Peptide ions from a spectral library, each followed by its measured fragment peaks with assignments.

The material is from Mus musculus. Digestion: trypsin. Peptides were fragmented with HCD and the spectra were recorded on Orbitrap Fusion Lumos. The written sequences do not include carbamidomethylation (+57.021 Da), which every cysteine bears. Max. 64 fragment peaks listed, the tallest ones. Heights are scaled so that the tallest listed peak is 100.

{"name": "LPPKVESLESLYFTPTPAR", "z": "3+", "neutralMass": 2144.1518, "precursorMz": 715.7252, "mz": [120.08, 129.10, 136.07, 159.09, 173.13, 173.48, 173.50, 175.12, 178.05, 180.10, 183.15, 210.02, 211.14, 261.13, 271.16, 283.14, 312.68, 326.18, 343.21, 344.14, 360.19, 444.26, 447.26, 460.25, 531.80, 540.80, 541.31, 574.84, 588.33, 624.31, 642.36, 690.38, 691.36, 732.35, 740.45, 767.87, 771.41, 773.42, 777.39, 787.43, 789.43, 823.37, 832.39, 870.46, 888.93, 890.47, 892.47, 911.97, 934.49, 935.47, 952.49, 973.44, 983.53, 988.49, 993.57, 1000.54, 1005.49, 1016.97, 1062.58, 1071.57, 1080.60, 1134.54, 1170.65, 1193.67], "abundance": [17, 13, 37, 29, 10, 18, 58, 17, 12, 8, 14, 19, 12, 12, 15, 9, 8, 12, 11, 6, 8, 7, 16, 6, 17, 7, 100, 8, 6, 12, 57, 15, 6, 9, 7, 17, 11, 13, 19, 8, 82, 8, 24, 11, 15, 13, 7, 7, 10, 7, 46, 8, 8, 13, 7, 13, 7, 7, 10, 17, 16, 11, 14, 15], "ann": ["imm F", "", "imm Y", "", "", "", "", "y1", "", "", "a2", "", "b2", "", "y5 2+", "", "y6-H2O 2+", "y3-NH3", "y3", "", "", "y4", "", "", "b10-H2O 2+", "b10 2+", "y5", "", "b11-H2O 2+", "", "y6", "", "", "", "", "", "y7-H2O", "", "", "", "y7", "", "", "", "", "", "", "", "y8-H2O", "y8-NH3", "y8", "", "", "", "b9", "", "", "", "b10-H2O", "", "b10", "", "", "b11"]}
Confidence in the match: 0.99